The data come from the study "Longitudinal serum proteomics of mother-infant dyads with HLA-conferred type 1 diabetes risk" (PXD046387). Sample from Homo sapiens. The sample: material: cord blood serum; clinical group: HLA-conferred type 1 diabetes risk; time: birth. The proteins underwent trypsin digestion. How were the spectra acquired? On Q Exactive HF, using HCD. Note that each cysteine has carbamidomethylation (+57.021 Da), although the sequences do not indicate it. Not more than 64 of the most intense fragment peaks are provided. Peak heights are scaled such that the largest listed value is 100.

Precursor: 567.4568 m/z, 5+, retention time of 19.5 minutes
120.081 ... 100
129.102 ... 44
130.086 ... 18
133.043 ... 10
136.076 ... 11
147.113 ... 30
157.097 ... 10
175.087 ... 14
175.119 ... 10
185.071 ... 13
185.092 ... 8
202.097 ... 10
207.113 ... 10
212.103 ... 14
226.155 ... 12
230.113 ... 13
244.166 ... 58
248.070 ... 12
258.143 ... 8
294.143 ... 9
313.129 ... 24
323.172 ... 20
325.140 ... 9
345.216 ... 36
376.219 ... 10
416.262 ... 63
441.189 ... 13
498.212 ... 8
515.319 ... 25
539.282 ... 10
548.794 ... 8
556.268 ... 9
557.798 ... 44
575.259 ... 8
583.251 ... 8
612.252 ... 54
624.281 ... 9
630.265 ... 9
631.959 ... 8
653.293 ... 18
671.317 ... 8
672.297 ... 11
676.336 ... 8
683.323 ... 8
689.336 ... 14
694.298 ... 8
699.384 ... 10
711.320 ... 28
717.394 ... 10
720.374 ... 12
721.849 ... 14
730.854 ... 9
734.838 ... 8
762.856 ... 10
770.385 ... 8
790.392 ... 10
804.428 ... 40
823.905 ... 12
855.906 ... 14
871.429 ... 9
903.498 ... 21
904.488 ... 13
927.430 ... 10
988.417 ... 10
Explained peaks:
y(1) +K	147.113
y(3) +TQ	376.219
y(4) +Y	539.282
y(5) +H	676.336
y(6) +N	790.392
y(11)^2	689.336
y(12)^2 +M(ox)	762.856
y(14)^2 +SV	855.906
y(15)^3 +C	624.281
y(16)^3 +S	653.293
b(5)	630.265
y(1)-18	129.102
y(1)-17	130.086
y(2)-17	258.143
y(12)-64^2	730.854
y(14)-64^2	823.905
b(2)-18	313.129
b(3)-18	441.189
b(4)-18	498.212
b(5)-18	612.252
b(6)-18	711.320
F immonium	120.081
C(cam) immonium	133.043
Y immonium	136.076
Interpretation: QW(ox)QGNVFSCSVM(ox)HEALHNHYTQK
Reliability: possible
Close rivals: W(ox)QQGNVFSCSVM(ox)HEALHNHYTQK - unlikely
The peaks leave doubt about the order of one residue pair.